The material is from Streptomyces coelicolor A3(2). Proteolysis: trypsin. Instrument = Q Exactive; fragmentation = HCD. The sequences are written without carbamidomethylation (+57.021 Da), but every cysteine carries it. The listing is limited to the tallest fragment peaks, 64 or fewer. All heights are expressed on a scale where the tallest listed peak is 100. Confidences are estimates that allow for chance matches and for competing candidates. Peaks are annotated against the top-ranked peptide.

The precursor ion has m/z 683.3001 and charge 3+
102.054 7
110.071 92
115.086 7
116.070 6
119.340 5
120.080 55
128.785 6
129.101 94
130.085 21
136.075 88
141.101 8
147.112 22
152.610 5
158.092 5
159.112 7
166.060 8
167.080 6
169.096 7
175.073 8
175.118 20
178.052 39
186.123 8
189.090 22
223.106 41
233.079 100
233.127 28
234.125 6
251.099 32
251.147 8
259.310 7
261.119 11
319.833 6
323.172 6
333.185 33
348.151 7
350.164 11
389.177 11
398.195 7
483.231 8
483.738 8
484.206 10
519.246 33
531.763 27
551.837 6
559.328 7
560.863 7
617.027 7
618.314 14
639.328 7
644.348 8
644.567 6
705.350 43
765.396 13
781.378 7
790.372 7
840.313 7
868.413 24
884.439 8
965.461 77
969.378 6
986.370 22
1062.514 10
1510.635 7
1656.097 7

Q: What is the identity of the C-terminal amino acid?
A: Arginine (R).

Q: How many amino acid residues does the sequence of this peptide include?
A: Its length is 17 residues.

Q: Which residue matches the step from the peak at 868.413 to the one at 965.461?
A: The residue matching the gap of 97.048 is proline (P), residue mass 97.053.

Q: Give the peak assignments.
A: 175.118 = y(1) +R; 333.185 = y(3) +TG; 519.246 = y(5) +GE; 618.314 = y(6) +V; 705.350 = y(7) +S; 868.413 = y(8) +Y; 965.461 = y(9) +P; 483.231 = y(9)^2; 1062.514 = y(10) +P; 531.763 = y(10)^2; 986.370 = b(7); 158.092 = y(1)-NH3; 223.106 = y(4)-NH3^2; 233.127 = internal-PY-CO; 251.099 = internal-YS; 261.119 = internal-PY; 348.151 = internal-PYS; 102.054 = imm. E; 110.071 = imm. H; 120.080 = imm. F; 136.075 = imm. Y

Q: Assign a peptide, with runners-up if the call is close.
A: YM[+15.9949]HNYNFPPYSVGETGR
Certainty: very strong, 99%

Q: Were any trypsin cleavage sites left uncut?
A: None.

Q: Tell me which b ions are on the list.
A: b7.